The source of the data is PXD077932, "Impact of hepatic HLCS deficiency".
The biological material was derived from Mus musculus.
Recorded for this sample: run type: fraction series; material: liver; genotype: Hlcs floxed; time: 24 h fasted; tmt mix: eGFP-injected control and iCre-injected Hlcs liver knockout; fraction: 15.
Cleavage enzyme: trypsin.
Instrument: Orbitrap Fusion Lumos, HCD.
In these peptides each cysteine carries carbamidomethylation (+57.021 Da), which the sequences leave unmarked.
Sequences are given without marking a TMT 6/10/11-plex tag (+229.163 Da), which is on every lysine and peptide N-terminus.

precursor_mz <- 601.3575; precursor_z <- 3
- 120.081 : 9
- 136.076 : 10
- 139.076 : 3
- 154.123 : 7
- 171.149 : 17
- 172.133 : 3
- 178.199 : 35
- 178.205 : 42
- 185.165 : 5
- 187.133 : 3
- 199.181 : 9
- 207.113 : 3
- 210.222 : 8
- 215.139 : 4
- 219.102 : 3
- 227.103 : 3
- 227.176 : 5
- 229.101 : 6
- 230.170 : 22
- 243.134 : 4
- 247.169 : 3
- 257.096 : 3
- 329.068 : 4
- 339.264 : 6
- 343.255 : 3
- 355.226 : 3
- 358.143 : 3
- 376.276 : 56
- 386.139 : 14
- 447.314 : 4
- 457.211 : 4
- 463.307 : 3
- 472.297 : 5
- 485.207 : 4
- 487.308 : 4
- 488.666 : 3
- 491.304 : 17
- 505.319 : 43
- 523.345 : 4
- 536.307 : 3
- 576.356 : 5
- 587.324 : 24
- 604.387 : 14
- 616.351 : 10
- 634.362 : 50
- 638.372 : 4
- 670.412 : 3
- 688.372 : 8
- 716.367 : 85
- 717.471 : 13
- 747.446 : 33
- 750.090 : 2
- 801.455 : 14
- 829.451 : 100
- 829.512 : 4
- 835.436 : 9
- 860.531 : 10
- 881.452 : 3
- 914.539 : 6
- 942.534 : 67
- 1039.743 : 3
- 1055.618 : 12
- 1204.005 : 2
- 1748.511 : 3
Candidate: LEDEILLLEEK
How sure: confident
PTMs: only the fixed ones; Chemical formula: C76[13C]8H142N14[15N]2O26; Monoisotopic mass: 1801.0490 Da; Precursor mass error: +0.9 ppm; Intensity explained: 66%; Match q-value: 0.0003; Taxon: Mus musculus; Order taken from the database: none
Assignments: y1 at 376.276 | y2 at 505.319 | y3 at 634.362 | y4 at 747.446 | y5 at 860.531 | y6^2 at 487.308 | b1 at 343.255 | b2 at 472.297 | b3 at 587.324 | b4 at 716.367 | b5 at 829.451 | b6 at 942.534 | b7 at 1055.618 | y3-H2O at 616.351 | a4 at 688.372 | a5 at 801.455 | a6 at 914.539 | internal IL-CO at 199.181 | internal EI-CO at 215.139 | internal IL at 227.176 | internal EI at 243.134 | tag ion at 230.170